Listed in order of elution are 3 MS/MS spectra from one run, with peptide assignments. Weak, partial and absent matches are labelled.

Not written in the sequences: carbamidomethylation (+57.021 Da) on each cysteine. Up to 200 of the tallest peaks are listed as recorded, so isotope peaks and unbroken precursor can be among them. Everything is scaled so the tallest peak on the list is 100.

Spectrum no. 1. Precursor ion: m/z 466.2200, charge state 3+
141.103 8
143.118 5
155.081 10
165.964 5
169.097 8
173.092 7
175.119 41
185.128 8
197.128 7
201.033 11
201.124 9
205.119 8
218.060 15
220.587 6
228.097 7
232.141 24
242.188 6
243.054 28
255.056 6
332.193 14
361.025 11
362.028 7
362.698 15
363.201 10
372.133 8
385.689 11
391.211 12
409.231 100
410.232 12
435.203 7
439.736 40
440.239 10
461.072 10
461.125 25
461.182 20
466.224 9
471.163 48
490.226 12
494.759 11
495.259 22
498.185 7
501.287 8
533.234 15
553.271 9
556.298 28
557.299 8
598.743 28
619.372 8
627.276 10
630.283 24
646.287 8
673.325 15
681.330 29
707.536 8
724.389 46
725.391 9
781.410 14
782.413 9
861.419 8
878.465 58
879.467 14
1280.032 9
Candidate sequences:
  GCTAQ(+0.98)PGPAFPHR (90%)
  GCTAQPGPAFPHR as its M+1 isotope (5%)
Matched peaks (best match): 175.119: y1, 409.231: y3, 205.119: y3^2+, 556.298: y4, 724.389: y6, 362.698: y6^2+, 781.410: y7, 391.211: y7^2+, 878.465: y8, 439.736: y8^2+, 218.060: b2, 372.133: b4-H2O, 141.103: int. PA-CO, 155.081: int. PG, 169.097: int. PA, 173.092: int. TA, 363.201: y6^2+ isotope, 410.232: y3 isotope, 440.239: y8^2+ isotope, 557.299: y4 isotope, 725.391: y6 isotope, 782.413: y7 isotope, 879.467: y8 isotope

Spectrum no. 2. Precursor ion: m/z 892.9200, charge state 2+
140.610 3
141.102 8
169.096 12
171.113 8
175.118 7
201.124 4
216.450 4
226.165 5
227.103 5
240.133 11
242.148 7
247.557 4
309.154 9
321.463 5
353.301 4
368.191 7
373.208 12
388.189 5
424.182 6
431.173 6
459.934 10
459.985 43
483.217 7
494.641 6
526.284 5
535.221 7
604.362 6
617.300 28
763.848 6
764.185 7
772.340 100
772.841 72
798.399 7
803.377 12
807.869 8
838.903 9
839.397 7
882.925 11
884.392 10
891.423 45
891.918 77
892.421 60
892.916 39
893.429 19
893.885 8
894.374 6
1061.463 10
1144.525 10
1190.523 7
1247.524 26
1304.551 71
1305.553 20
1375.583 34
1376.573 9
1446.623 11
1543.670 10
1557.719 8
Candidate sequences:
  LGAPAAGGEEEWGQQ(+0.98)QR (30%)
  LGAPAAGGEEEWGQQQ(+0.98)R (30%)
  LGAPAAGGEEEWGQ(+0.98)QQR (25%)
Matched peaks (best match): 175.118: y1, 617.300: y5, 803.377: y6, 1061.463: y8, 1247.524: y10, 1304.551: y11, 1375.583: y12, 1446.623: y13, 1543.670: y14, 772.340: y14^2+, 807.869: y15^2+, 171.113: b2, 242.148: b3, 884.392: precursor-NH3^2+, 892.916: precursor^2+, 141.102: int. AP-CO, 169.096: int. AP, 240.133: int. APA, 483.217: int. PAAGGE, 772.841: y14^2+ isotope, 1305.553: y11 isotope

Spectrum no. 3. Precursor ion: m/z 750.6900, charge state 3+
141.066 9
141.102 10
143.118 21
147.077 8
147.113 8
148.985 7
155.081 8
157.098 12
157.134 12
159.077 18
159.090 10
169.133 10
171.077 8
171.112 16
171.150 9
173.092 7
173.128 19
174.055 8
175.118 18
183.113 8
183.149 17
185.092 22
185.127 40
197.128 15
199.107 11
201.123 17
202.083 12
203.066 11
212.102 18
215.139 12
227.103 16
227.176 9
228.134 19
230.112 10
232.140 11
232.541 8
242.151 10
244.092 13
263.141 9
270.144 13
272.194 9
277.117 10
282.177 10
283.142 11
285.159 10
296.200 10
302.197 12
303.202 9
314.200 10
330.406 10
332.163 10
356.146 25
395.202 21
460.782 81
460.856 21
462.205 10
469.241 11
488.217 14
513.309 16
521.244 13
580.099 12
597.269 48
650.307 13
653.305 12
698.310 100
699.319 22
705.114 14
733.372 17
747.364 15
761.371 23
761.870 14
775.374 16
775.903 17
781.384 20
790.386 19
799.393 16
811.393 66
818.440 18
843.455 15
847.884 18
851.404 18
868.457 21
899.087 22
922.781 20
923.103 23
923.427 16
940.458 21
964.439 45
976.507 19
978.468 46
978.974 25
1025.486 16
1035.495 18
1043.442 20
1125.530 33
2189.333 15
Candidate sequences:
  SNTSPEELGPLAN(+0.98)QLTSDYGR (45%)
  SNTSPEELGPLANQ(+0.98)LTSDYGR (25%)
  SN(+0.98)TSPEELGPLANQLTSDYGR (15%)
  none of these (15%)
Matched peaks (best match): 175.118: y1, 232.140: y2, 395.202: y3, 597.269: y5, 698.310: y6, 811.393: y7, 202.083: b2, 1125.530: b11, 699.319: y6 isotope

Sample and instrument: organism=Homo sapiens. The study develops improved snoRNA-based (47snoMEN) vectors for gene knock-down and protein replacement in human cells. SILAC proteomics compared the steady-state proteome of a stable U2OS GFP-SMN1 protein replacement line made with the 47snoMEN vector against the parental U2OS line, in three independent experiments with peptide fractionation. Protease: trypsin. The peptide ions were fragmented by HCD.